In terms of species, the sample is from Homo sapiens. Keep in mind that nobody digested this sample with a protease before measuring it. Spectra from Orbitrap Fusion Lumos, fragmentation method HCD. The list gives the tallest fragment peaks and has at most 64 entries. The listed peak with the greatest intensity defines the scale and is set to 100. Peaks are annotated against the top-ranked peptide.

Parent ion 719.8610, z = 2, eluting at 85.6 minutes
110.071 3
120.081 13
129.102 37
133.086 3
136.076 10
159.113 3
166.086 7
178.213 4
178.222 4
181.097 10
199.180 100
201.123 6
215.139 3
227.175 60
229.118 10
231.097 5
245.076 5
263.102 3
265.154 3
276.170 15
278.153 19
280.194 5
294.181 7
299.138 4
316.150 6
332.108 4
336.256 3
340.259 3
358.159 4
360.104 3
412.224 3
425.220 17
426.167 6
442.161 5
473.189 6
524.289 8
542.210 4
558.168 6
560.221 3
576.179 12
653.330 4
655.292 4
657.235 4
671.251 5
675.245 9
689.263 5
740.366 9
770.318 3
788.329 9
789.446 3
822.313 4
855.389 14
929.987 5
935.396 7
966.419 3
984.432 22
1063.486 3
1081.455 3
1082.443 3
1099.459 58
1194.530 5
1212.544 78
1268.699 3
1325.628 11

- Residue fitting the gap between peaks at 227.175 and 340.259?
  Taking the difference yields 113.084, in agreement with leucine or isoleucine (L/I), residue mass 113.084.

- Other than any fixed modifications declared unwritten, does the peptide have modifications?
  No.

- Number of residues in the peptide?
  Peptide length = 12 residues.

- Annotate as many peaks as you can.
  {"y2": 278.153, "y3": 425.220, "y4": 524.289, "y5": 653.330, "y6": 740.366, "y7": 855.389, "y8": 984.432, "y9": 1099.459, "y10": 1212.544, "y11": 1325.628, "b2": 227.175, "b3": 340.259, "y8-H2O": 966.419, "y9-H2O": 1081.455, "y10-H2O": 1194.530, "a2": 199.180, "internal LD-CO": 201.123, "internal LD": 229.118, "internal DE": 245.076, "internal FK": 276.170, "internal SEV": 316.150, "internal EDS": 332.108, "internal LDE": 358.159, "internal DED": 360.104, "internal LDED": 473.189, "Imm-F": 120.081}

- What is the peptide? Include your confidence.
  LLLDEDSEVFKM [confident, 99%]

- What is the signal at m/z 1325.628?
  Ion: y11. m/z: 1325.628. Corresponds to the last 11 residues (LLDEDSEVFKM), charge 1+.

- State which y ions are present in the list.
  y2, y3, y4, y5, y6, y7, y8, y9, y10 and y11.

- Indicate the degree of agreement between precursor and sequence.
  The m/z calculates to 719.8603, so the error is +0.9 ppm.